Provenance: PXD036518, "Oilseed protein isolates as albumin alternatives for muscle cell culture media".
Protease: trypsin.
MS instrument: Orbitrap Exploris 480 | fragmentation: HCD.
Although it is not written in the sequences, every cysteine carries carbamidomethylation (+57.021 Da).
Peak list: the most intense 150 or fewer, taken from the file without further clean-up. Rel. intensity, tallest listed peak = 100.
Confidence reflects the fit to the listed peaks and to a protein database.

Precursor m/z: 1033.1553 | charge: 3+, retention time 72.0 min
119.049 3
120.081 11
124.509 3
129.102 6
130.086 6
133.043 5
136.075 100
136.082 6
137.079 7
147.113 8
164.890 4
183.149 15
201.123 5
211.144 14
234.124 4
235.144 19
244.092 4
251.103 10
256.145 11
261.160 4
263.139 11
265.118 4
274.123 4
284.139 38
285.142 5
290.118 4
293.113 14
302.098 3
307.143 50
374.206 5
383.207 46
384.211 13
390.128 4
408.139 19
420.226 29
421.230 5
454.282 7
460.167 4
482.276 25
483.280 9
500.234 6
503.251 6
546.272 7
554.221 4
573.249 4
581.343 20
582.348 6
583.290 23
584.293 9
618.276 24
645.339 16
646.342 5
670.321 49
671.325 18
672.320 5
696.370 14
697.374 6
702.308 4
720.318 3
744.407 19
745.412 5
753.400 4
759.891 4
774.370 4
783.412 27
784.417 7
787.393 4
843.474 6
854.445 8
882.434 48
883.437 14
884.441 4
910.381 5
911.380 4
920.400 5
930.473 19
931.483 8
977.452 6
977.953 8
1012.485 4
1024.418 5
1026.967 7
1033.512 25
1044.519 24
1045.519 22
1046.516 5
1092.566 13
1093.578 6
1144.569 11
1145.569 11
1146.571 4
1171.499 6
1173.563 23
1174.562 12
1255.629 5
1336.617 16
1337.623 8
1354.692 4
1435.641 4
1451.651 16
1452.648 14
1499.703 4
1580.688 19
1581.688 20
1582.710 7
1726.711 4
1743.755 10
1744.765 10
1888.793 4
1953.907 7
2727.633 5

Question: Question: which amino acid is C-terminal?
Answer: K = lysine.

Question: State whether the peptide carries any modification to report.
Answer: No, there is none to report.

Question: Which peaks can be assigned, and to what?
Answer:
147.11 → y1
307.14 → y2
420.23 → y3
583.29 → y4
670.32 → y5
783.41 → y6
930.47 → y7
1044.52 → y8
1173.56 → y9
1336.62 → y10
1451.65 → y11
1580.69 → y12
1743.76 → y13
1953.91 → y15
977.45 → y15(2+)
263.14 → b2
546.27 → b4
645.34 → b5
744.41 → b6
843.47 → b7
1144.57 → b10
1354.69 → b12
129.10 → y1-H2O
130.09 → y1-NH3
290.12 → y2-NH3
235.14 → a2
183.15 → int(PL-CO)
201.12 → int(LS)
211.14 → int(PL)
244.09 → int(EN)
251.10 → int(SY)
256.15 → int(PW-CO)
261.16 → int(FL)
265.12 → int(YE-CO)
274.12 → int(LC)
284.14 → int(PW)
293.11 → int(YE)
302.10 → int(DGE)
374.21 → int(PLY)
383.21 → int(VPW)
390.13 → int(YED-H2O)
408.14 → int(YED)
482.28 → int(VPWV)
503.25 → int(EPLY)
554.22 → int(YENF)
581.34 → int(PWVVV)
618.28 → int(PLYED)
696.37 → int(PWVVVD)
120.08 → F immonium
133.04 → C(cam) immonium
136.08 → Y immonium
137.08 → Y immonium iso1
285.14 → int(PW) iso1
384.21 → int(VPW) iso1
421.23 → y3 iso1
483.28 → int(VPWV) iso1
582.35 → int(PWVVV) iso1
584.29 → y4 iso1
646.34 → b5 iso1
671.33 → y5 iso1
697.37 → int(PWVVVD) iso1
745.41 → b6 iso1
784.42 → y6 iso1
931.48 → y7 iso1
977.95 → y15(2+) iso1
1045.52 → y8 iso1
1046.52 → y8 iso2
1145.57 → b10 iso1
1146.57 → b10 iso2
1174.56 → y9 iso1
1337.62 → y10 iso1
1452.65 → y11 iso1
1581.69 → y12 iso1
1744.77 → y13 iso1

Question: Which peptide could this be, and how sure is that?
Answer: YVPWVVVDGEPLYEDYENFLSYLCK [high]